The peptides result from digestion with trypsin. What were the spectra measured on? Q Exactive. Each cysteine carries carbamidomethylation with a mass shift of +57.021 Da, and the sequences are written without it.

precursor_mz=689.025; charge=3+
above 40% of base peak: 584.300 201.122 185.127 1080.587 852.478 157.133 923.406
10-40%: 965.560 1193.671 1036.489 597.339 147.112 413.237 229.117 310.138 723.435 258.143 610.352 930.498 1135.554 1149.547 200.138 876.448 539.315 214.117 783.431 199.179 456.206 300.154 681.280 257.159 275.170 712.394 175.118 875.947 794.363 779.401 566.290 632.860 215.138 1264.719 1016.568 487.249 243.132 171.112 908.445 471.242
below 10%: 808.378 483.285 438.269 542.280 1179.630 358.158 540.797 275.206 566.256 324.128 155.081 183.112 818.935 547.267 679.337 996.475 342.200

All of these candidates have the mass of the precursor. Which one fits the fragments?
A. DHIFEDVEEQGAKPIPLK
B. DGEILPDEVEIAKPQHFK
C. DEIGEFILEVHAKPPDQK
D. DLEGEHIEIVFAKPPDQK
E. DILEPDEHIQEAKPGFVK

DLEGEHIEIVFAKPPDQK, choice D.

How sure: high
Identified fragments:
147.112: y1 +K
275.170: y2 +Q
487.249: y4 +PD
584.300: y5 +P
712.394: y6 +K
783.431: y7 +A
930.498: y8 +F
229.117: b2 +DL
358.158: b3 +E
681.280: b6 +GEH
794.363: b7 +I
923.406: b8 +E
1036.489: b9 +I
1135.554: b10 +V
257.159: y2-H2O
258.143: y2-NH3
566.290: y5-H2O
201.122: a2
300.154: LEG internal
310.138: PPD internal
324.128: GEH internal
342.200: EIV internal
Probably mixed in: LALDIEIATYKK [z=2] - b2 185.127, y2 275.206, b4 413.237, y3 438.269, y4 539.315, y5 610.352, y6 723.435, y7 852.478, y8 965.560, y9 1080.587, y10 1193.671